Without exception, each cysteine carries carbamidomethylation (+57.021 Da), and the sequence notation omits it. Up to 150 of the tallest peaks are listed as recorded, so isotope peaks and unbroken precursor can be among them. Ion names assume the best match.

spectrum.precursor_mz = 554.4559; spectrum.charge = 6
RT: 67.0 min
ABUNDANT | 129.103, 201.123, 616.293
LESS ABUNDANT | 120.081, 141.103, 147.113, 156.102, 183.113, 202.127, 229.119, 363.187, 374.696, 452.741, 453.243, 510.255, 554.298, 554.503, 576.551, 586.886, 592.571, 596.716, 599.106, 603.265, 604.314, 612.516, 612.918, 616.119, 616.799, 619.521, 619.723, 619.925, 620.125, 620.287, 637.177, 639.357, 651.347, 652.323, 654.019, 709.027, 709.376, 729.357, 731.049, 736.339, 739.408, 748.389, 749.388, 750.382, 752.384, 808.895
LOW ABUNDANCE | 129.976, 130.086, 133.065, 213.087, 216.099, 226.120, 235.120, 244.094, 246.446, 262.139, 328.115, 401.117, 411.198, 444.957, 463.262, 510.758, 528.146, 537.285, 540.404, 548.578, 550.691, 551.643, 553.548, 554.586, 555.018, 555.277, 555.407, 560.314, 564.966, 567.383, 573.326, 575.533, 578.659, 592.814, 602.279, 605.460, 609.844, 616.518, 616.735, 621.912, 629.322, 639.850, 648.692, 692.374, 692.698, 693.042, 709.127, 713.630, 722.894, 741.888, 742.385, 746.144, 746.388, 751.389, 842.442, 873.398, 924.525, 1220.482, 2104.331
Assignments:
129.103,y1-18
130.086,y1-17
147.113,y1
201.123,a2
202.127,a2 13C
229.119,b2
262.139,y2
328.115,int(PDD)
363.187,y3
374.696,y6^2
411.198,y11^3
452.741,y8^2
453.243,y8^2 13C
510.255,y9^2
510.758,y9^2 13C
602.279,y5-18
603.265,y5-17
616.293,y11^2
616.799,y11^2 13C
620.287,y5
736.339,y13-17^2
748.389,y6
749.388,y6 13C
808.895,y14^2
Rank 1: DLNEIRSELKGLHTVKQEPDDGVKQETDK
Assignment confidence: strong, 90%
Modified residues: none | Molecular formula: C140H233N41O52 | Precursor error: +2.1 ppm | Cleavages seen: 10 of 28 | From protein: AT-rich interactive domain-containing protein 4A isoform X2 (LOC113504862, A0A7E5WQX1) | Position in protein: 841-869 | Order not fixed by the main ion series: D1-L2, N3-V15, K16-E18, P19-D20, G22-V23, Q25-E26

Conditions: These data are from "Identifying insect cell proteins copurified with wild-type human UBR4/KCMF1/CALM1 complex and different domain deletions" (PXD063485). Sample: Trichoplusia ni. Conditions of this sample: strain: High Five cells; material: purified recombinant human UBR4/KCMF1/CALM1 complex with copurified insect proteins; extract: HisTrap affinity and size-exclusion purification. For digestion, Asp-N was used. Instrument and fragmentation method: Orbitrap Exploris 480, HCD.